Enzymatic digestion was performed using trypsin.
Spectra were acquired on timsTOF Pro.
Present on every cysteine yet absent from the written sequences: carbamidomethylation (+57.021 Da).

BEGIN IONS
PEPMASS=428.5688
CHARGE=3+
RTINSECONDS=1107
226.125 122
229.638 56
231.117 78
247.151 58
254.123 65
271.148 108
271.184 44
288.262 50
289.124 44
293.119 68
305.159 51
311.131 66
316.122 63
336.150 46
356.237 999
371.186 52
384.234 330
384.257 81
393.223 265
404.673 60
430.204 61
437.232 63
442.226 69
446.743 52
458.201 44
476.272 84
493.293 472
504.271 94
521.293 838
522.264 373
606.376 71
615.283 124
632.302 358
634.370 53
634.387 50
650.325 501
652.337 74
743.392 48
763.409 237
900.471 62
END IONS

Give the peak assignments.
{"b2-NH3": 254.123, "b2": 271.148, "y2-NH3": 305.159, "a3": 356.237, "b3": 384.234, "y3": 393.223, "b7-H2O++": 437.232, "y7-NH3++": 442.226, "b4-NH3": 504.271, "b4": 521.293, "y4": 522.264, "b5": 634.370, "y5": 650.325, "y6": 763.409, "y7": 900.471}

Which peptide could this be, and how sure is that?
{"RNIHIQEAFR": 0.99}

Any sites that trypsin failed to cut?
Missed sites: 1, after R1.

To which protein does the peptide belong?
Heparin cofactor 2 (LOC113111808, A0A6P6QKF4, Carassius auratus), residues 239 to 248; it is shared, with other genes numbering 2.